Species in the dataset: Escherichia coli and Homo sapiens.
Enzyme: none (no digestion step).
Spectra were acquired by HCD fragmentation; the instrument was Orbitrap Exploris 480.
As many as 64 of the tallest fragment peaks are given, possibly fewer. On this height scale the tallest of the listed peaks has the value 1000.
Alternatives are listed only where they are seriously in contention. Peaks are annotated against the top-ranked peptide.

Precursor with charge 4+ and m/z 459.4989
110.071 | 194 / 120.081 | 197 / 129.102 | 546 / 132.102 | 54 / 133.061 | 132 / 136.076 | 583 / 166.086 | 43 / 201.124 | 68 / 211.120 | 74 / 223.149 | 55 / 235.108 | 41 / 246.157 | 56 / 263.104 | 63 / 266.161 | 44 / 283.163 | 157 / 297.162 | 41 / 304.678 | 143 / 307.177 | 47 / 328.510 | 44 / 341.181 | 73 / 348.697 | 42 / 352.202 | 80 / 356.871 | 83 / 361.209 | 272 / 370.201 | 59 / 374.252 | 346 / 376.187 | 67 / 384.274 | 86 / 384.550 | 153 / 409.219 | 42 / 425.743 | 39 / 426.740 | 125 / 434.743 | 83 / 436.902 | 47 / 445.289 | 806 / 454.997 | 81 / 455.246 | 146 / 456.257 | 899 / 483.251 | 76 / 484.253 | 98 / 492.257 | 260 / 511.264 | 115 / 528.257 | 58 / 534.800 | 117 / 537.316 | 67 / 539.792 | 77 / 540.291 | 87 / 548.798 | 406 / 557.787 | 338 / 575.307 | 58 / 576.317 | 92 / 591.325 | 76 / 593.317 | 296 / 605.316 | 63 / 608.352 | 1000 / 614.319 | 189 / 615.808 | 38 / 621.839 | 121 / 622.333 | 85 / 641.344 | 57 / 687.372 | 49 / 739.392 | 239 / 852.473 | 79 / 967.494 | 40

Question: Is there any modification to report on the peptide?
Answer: No, none to report.

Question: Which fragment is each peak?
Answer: 110.071 [immonium H] | 120.081 [immonium F] | 136.076 [immonium Y] | 211.120 [b2-NH3] | 223.149 [y4^2] | 235.108 [int(YA)] | 246.157 [y2] | 263.104 [int(FD)] | 266.161 [int(HK)] | 297.162 [b5^2] | 304.678 [y5^2] | 328.510 [b8^3] | 352.202 [b6-H2O^2] | 361.209 [b6^2] | 370.201 [y6^2] | 374.252 [y3] | 376.187 [int(FDL)] | 425.743 [b7-H2O^2] | 426.740 [y7^2] | 434.743 [b7^2] | 445.289 [y4] | 454.997 [prec-H2O^4] | 455.246 [prec-NH3^4] | 456.257 [b4] | 483.251 [b8-H2O^2] | 484.253 [y8^2] | 492.257 [b8^2] | 528.257 [int(DHKF)] | 539.792 [b9-H2O^2] | 540.291 [b9-NH3^2] | 548.798 [b9^2] | 557.787 [y9^2] | 575.307 [b5-H2O] | 591.325 [y5-NH3] | 593.317 [b5] | 605.316 [b10-H2O^2] | 608.352 [y5] | 614.319 [b10^2] | 621.839 [y10^2] | 739.392 [y6] | 852.473 [y7] | 967.494 [y8]

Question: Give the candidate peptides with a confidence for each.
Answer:
* ARLDHKFDLMYAKRA (near certain, 99%)

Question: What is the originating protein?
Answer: Tubulin alpha chain-like 3 (TUBAL3, A6NHL2, Homo sapiens), residues 396 to 410; number of other genes with the same peptide: 6.

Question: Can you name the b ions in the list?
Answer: b4, b5, b6, b7, b8, b9 and b10.

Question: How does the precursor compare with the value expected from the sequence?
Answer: m/z (calc) = 459.4991; error = -0.4 ppm.